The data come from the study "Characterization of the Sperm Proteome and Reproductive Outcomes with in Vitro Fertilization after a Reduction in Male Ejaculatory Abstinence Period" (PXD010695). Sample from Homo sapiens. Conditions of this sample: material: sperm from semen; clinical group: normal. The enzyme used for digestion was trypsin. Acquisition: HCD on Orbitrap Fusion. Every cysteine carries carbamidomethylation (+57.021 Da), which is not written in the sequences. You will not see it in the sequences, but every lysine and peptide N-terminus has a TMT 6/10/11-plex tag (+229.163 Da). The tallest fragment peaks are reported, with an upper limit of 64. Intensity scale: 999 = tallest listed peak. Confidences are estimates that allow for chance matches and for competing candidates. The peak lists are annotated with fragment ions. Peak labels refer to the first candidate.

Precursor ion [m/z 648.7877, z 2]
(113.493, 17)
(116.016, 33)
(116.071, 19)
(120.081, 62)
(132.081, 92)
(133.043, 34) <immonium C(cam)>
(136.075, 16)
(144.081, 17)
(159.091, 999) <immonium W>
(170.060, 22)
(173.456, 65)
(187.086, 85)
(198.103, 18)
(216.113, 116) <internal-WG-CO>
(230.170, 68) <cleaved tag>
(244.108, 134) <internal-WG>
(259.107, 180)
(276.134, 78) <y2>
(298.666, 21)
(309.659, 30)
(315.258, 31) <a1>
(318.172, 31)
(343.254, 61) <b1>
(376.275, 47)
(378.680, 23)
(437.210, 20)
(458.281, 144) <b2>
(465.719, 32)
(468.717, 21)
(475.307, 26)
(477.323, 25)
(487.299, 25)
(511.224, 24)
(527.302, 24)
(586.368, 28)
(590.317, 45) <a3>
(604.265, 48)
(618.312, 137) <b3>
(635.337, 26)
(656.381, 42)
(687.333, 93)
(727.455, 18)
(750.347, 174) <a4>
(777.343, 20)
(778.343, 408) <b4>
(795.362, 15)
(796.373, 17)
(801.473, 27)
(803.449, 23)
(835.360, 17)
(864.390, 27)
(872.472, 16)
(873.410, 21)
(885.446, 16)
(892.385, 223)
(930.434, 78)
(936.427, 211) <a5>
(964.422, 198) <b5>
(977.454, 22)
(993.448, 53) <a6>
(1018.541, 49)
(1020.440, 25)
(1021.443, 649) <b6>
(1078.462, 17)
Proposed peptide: IDCCWGWA
Chance of being right: 99%
Mods: only the fixed ones | Molecular formula: C55[13C]4H82N13[15N]O15S2 | Monoisotopic mass: 1295.5630 Da | Error: -1.7 ppm | Matched intensity: 66% | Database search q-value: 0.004 | Organism: Homo sapiens | Termini: one end was not made by the enzyme | Residues the ladder does not order: W7-A8